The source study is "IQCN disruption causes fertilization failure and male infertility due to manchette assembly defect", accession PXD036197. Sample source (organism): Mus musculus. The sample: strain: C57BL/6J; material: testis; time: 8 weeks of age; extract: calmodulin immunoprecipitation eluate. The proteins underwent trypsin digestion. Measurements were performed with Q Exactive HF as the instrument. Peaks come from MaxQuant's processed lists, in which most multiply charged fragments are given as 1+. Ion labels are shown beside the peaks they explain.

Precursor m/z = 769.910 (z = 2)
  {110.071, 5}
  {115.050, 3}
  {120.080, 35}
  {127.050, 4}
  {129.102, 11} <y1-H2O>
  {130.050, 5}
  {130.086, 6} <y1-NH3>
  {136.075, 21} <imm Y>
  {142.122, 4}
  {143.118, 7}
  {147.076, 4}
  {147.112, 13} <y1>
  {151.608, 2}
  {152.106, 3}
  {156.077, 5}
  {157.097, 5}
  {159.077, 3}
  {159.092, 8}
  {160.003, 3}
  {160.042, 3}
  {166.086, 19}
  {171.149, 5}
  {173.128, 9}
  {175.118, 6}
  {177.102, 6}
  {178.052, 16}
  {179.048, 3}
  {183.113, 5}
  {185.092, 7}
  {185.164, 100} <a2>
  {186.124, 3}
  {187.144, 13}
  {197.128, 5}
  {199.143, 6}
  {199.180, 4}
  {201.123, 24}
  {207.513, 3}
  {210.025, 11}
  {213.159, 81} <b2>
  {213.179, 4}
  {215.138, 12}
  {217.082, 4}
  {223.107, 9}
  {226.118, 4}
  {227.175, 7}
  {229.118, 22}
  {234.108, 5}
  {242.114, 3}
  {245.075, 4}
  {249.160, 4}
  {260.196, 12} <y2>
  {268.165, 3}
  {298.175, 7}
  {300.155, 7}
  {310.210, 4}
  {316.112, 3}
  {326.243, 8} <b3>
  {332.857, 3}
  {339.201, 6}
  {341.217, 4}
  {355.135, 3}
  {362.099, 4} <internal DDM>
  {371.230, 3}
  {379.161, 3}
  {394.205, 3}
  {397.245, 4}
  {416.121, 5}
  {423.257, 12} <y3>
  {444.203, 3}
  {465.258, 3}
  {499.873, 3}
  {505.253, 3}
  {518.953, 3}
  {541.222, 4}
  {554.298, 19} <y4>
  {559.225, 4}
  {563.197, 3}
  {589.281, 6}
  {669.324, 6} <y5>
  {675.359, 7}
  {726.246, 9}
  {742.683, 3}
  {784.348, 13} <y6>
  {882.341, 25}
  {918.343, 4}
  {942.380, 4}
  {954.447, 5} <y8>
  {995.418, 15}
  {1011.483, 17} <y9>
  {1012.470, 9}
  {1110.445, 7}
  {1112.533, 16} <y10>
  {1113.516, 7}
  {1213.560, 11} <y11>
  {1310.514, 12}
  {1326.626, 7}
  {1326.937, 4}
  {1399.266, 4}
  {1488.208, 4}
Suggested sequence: VILTTGGIDDMYLK (firm, 99%)
Molecular formula: C69H115N15O22S
Monoisotopic mass: 1537.8062 Da
Explained intensity: 40%
Bonds covered: 11 of 13
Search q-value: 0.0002
Neutral mass: 1537.805 Da
Cleavage: one end was not made by the enzyme
Order not shown by the fragments: V1-I2, G7-I8